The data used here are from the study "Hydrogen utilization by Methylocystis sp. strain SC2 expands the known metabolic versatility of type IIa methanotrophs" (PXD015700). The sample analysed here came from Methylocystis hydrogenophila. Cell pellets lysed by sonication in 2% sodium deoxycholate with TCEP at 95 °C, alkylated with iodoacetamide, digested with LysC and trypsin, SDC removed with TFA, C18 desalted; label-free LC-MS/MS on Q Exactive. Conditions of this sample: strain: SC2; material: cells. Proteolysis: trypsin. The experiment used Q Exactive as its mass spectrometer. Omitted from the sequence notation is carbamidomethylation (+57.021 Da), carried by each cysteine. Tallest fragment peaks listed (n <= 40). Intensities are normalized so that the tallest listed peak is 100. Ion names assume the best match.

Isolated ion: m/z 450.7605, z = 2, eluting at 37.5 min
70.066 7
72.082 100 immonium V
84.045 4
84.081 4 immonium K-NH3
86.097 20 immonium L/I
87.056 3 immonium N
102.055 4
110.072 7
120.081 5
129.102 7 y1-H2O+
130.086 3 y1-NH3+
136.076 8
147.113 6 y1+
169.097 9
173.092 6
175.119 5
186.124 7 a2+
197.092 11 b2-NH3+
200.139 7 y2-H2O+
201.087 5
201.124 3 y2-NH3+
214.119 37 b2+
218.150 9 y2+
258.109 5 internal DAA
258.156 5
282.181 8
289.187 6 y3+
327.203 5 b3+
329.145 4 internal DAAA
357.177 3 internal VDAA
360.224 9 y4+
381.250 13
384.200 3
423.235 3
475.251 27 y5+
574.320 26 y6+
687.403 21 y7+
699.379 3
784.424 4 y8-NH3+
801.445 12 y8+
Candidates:
  VNLVDAAAK (0.99)
PTMs: none
Chemical formula: C39H69N11O13
Mass error: -1.3 ppm
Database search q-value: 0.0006
Protein: Uncharacterized protein (EHO51_12695, A0A3G8M698)